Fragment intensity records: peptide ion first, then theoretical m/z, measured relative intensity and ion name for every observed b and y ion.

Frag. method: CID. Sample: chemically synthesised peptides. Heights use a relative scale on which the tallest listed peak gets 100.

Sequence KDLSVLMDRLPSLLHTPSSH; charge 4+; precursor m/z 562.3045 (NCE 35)
243.1088 3 y2
244.1292 2 b2
297.8276 3 y8^3
330.1408 1 y3
333.1537 9 y6^2
357.2133 2 b3
389.6957 1 y7^2
391.2216 1 b10^3
394.2227 2 b7^2
396.8839 2 y11^3
427.1936 19 y4
448.9176 6 y12^3
528.2413 16 y5
529.7868 7 b9^2
530.9401 4 y14^3
538.2802 5 y10^2
543.3137 4 b5
568.6348 4 y15^3
573.6589 11 b15^3
586.3288 4 b10^2
594.8222 1 y11^2
601.6576 8 y16^3
607.3415 33 b16^3
630.6683 12 y17^3
639.6924 2 b17^3
656.3978 4 b6
665.3002 10 y6
668.7031 27 b18^3
672.8727 3 y12^2
678.3712 5 b12^2
697.7137 10 b19^3
706.7053 100 y19^3
730.3862 1 y13^2
734.9133 18 b13^2
778.3842 3 y7
787.4382 5 b7
791.4553 29 b14^2
795.9065 8 y14^2
852.4485 7 y15^2
859.9847 3 b15^2
901.9827 2 y16^2
902.4652 4 b8
910.5085 3 b16^2
945.4987 4 y17^2

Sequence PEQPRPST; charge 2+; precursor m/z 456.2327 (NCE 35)
227.1026 39 b2
304.1503 5 y3
343.1850 1 y6^2
355.1612 50 b3
396.7036 8 b7^2
557.3042 100 y5
608.3151 8 b5
685.3628 62 y6
792.3999 1 b7
814.4053 12 y7

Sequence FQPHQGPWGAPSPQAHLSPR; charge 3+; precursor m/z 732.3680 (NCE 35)
255.6266 3 b4^2
272.1717 3 y2
276.1343 7 b2
340.6956 1 y6^2
359.2037 5 y3
396.6930 1 b7^2
453.2512 19 y8^2
472.2878 5 y4
496.7672 1 y9^2
510.2459 1 b4
545.2936 25 y10^2
553.7620 5 b10^2
580.8122 4 y11^2
609.3467 9 y5
638.3045 4 b5
645.8044 4 b12^2
680.3839 5 y6
695.3260 4 b6
702.3625 8 y13^2
750.8890 5 y14^2
779.3997 19 y15^2
793.8786 3 b15^2
843.4290 9 y16^2
862.4080 4 b16^2
905.4952 12 y8
911.9584 7 y17^2
918.9501 8 b17^2
960.4848 100 y18^2
962.4661 5 b18^2
978.4581 4 b8
992.5272 3 y9
1089.5800 17 y10
1106.5166 15 b10
1290.6014 3 b12